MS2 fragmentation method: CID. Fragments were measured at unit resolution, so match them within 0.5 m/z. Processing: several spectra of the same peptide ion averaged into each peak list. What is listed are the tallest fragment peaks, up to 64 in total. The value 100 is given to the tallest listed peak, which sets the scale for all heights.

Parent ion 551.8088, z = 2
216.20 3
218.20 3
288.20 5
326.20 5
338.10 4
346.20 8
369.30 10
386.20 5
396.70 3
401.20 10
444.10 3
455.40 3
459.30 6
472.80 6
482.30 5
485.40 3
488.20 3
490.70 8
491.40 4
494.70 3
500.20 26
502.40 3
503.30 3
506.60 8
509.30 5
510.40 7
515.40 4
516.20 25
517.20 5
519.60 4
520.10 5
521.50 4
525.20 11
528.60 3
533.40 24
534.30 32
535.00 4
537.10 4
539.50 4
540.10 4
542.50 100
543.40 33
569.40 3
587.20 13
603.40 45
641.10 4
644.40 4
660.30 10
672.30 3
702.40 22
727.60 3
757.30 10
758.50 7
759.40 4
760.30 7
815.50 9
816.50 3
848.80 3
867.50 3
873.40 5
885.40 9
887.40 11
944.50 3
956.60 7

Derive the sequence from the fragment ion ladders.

For the precursor at m/z 551.8088 in charge state 2+, the neutral mass is 1101.603 Da.

We read the y series from the C-terminus, starting from water plus a proton (19.018):
y2 218.20: +199.18 = maybe A + K/Q; order not shown
y3 346.20: +128.00 = K/Q
y4 459.30: +113.10 = L/I
y5 516.20: +56.90 = G
y6 603.40: +87.20 = S
y7 702.40: +99.00 = V
y8 815.50: +113.10 = L/I
y9 944.50: +129.00 = E
MH+ minus the last y ion: 158.11 = maybe A + S, or G + T; order not shown

From a start of one proton (1.007), the b ions read from the N-terminal end:
b? 288.20: +287.19 = maybe M + R, or T + W; order not shown
b? 401.20: +113.00 = L/I
b? 500.20: +99.00 = V
b? 587.20: +87.00 = S
b? 644.40: +57.20 = G
b? 757.30: +112.90 = L/I
b? 885.40: +128.10 = K/Q
b? 956.60: +71.20 = A
Subtracting water and the last b ion from MH+: 128.00 = K/Q

These singly charged ions give only part of the sequence: <gap 158.11>ELVSGL(K/Q)A(K/Q). Each L may be isoleucine.

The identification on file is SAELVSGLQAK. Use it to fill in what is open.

- SA: calculated 158.069, observed 158.11
The peptide's calculated mass is 1101.603 Da.

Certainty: high, 99%
Peak identities: y2 218.20 | y3 346.20 | y4 459.30 | y5 516.20 | y6 603.40 | y7 702.40 | y8 815.50 | y9 944.50 | b3 288.20 | b4 401.20 | b5 500.20 | b6 587.20 | b7 644.40 | b8 757.30 | b9 885.40 | b10 956.60 | b5-H2O 482.30 | b6-H2O 569.40 | b9-H2O 867.50 | precursor-H2O²⁺ 542.50 | y5 M+1 517.20 | y8 M+1 816.50